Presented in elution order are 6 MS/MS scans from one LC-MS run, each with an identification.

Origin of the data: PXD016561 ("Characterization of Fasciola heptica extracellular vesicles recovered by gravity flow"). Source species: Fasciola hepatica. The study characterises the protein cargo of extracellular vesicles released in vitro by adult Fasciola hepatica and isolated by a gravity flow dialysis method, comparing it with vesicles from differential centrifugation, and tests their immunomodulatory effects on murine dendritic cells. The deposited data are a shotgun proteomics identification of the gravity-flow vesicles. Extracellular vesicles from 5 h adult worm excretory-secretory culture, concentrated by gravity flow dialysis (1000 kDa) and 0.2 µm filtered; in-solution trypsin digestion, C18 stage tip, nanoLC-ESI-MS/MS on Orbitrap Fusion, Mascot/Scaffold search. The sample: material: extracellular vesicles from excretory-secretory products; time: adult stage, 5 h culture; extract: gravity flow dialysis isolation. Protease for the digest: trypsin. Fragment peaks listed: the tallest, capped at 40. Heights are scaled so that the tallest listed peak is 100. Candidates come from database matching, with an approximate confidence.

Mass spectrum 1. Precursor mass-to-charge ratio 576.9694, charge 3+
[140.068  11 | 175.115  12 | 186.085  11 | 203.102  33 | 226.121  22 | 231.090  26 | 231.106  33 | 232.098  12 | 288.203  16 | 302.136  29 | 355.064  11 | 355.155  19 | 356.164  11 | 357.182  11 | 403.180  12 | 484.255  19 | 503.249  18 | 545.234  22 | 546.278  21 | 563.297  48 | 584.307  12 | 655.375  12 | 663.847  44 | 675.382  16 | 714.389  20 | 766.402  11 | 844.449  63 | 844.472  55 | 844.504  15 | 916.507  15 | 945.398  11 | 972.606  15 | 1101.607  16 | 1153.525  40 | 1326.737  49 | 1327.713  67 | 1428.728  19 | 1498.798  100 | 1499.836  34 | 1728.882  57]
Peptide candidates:
* TEATPQEKPALPQYR (very likely)
Precursor neutral mass: 1727.886 Da
Residues the ladder does not order: T1-E2, P5-Q6, E7-K8, P9-L11, P12-R15
Identified fragments: 563.297 is y4, 844.472 is y7, 1101.607 is y9, 1326.737 is y11, 714.389 is y12++, 1498.798 is y13, 302.136 is b3, 403.180 is b4, 546.278 is y4-NH3, 203.102 is a2

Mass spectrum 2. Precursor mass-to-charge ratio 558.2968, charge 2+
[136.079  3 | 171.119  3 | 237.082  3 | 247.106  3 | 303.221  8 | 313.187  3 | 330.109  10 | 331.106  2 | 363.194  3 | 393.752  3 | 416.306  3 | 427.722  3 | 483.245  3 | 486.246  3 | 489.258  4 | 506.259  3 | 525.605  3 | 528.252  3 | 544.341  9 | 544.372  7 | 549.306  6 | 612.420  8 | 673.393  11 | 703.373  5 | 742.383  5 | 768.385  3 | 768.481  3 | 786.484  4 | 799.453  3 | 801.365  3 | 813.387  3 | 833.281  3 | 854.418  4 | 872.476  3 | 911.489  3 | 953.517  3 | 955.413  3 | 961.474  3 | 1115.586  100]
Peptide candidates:
* (pyro)-QSMLEQIKR (very likely)
Precursor neutral mass: 1114.579 Da
Residues the ladder does not order: Q1-M3, E5-Q6, K8-R9
Identified fragments: 416.306 is y3, 673.393 is y5, 786.484 is y6, 393.752 is y6++, 330.109 is b3, 813.387 is b7, 768.481 is y6-H2O, 1115.586 is precursor

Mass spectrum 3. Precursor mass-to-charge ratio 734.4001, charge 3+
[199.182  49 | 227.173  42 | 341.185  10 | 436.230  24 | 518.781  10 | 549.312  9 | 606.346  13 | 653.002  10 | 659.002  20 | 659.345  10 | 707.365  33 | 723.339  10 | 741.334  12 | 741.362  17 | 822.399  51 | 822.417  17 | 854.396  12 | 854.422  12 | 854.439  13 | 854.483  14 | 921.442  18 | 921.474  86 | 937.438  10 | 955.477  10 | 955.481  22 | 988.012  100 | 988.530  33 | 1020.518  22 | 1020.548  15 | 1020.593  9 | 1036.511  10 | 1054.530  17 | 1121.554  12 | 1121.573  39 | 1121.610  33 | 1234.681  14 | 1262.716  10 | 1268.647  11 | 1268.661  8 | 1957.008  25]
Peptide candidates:
* LIPDKANNTLTVVDTGIGMTK (very likely)
Precursor neutral mass: 2200.178 Da
Residues the ladder does not order: P3-T9, T15-G16, G18-K21
Identified fragments: 436.230 is y4, 549.312 is y5, 707.365 is y7, 822.399 is y8, 921.474 is y9, 1020.548 is y10, 1121.573 is y11, 1234.681 is y12, 988.012 is y19++, 227.173 is b2, 659.345 is y13-H2O++, 1957.008 is y19-H2O, 1262.716 is b12-H2O, 199.182 is a2, 341.185 is internal PDK

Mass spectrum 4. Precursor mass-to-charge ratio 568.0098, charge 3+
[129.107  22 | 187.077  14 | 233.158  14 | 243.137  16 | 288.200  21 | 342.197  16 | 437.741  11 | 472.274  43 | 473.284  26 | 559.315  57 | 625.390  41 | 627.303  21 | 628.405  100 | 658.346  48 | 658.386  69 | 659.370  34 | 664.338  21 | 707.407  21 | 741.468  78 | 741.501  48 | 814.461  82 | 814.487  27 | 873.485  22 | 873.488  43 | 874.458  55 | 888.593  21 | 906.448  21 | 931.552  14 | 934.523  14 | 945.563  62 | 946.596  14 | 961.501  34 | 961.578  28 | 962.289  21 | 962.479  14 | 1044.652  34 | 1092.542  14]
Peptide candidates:
* KLSSVILFGVVSPEVK (very likely)
Precursor neutral mass: 1701.008 Da
Residues the ladder does not order: K1-I6, P13-K16
Identified fragments: 472.274 is y4, 559.315 is y5, 658.386 is y6, 814.461 is y8, 628.405 is b6, 741.501 is b7, 945.563 is b9, 473.284 is b9++, 1044.652 is b10

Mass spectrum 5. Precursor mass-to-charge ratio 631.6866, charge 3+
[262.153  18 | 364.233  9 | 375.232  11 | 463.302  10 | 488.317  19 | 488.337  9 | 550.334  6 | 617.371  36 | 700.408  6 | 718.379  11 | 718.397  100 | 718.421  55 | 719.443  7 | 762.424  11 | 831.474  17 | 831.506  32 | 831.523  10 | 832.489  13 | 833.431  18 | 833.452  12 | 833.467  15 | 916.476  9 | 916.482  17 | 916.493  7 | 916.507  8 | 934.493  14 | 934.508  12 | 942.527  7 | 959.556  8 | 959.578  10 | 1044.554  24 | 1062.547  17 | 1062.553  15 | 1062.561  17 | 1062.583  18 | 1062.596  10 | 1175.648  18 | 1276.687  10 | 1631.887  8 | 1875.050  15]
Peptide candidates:
* IIHVSPDATQITELLSR (near certain)
Precursor neutral mass: 1892.038 Da
Residues the ladder does not order: I1-H3, P6-D7, S16-R17
Identified fragments: 262.153 is y2, 375.232 is y3, 488.317 is y4, 617.371 is y5, 718.421 is y6, 831.506 is y7, 959.556 is y8, 364.233 is b3, 463.302 is b4, 550.334 is b5, 762.424 is b7, 833.452 is b8, 934.493 is b9, 1062.561 is b10, 1175.648 is b11, 1276.687 is b12, 1631.887 is b15, 700.408 is y6-H2O, 942.527 is y8-NH3, 916.493 is b9-H2O, 1044.554 is b10-H2O

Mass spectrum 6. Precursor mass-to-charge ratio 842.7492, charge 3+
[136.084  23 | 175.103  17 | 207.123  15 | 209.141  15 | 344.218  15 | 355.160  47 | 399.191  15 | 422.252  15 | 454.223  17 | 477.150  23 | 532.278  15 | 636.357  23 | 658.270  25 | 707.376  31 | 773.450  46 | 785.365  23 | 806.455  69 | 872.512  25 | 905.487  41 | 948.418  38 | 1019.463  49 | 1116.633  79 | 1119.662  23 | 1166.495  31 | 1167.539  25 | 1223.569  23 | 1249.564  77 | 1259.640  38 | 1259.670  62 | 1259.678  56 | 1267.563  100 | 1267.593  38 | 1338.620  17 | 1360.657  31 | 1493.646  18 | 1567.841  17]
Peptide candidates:
* VHYNDGVYAFTPEQVVAM(ox)QLTK (very likely)
Precursor neutral mass: 2525.226 Da
Residues the ladder does not order: V1-V7, F10-T11, P12-E13, Q14-V15, A17-K22
Identified fragments: 707.376 is y6, 806.455 is y7, 1259.670 is y11, 785.365 is b7, 948.418 is b8, 1019.463 is b9, 1267.563 is b11, 1493.646 is b13, 344.218 is y3-NH3, 1249.564 is b11-H2O, 209.141 is a2, 355.160 is internal PEQ